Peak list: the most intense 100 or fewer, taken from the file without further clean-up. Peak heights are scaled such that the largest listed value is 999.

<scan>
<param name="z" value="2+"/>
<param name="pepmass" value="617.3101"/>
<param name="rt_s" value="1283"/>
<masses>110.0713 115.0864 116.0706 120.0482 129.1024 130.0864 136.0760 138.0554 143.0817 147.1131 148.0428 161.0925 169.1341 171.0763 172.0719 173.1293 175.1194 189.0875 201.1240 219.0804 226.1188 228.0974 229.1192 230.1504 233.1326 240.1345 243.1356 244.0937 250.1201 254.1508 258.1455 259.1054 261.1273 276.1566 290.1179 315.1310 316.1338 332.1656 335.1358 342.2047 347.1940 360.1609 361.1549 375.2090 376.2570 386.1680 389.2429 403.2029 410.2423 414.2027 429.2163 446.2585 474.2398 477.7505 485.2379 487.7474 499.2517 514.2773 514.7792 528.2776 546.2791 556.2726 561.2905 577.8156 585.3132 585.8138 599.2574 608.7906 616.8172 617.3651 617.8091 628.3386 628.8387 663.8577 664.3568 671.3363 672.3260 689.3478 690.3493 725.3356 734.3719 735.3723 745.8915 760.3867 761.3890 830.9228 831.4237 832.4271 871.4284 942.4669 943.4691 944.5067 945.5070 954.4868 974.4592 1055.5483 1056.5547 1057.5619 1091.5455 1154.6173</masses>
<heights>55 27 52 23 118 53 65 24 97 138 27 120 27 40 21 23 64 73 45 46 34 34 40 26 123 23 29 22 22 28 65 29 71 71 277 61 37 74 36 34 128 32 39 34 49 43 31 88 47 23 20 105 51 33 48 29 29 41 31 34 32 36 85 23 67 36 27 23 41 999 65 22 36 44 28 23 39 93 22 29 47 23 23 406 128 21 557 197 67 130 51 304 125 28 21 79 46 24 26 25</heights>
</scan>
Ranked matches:
1. MSALNRSNGQR (prob. 60%)
Precursor neutral mass: 1232.606 Da
Fragment assignments:
* 831.4237 = y7
* 760.3867 = b7
* 944.5067 = y8
* 290.1179 = b3
* 832.4271 = y7 isotope
* 761.3890 = b7 isotope
* 945.5070 = y8 isotope
* 403.2029 = b4
* 175.1194 = y1
* 474.2398 = y4
* 219.0804 = b2
* 375.2090 = a4
* 259.1054 = internal-SNG

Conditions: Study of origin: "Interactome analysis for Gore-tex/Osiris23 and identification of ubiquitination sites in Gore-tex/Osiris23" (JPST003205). The sample under study is from Drosophila melanogaster. The digestion used trypsin.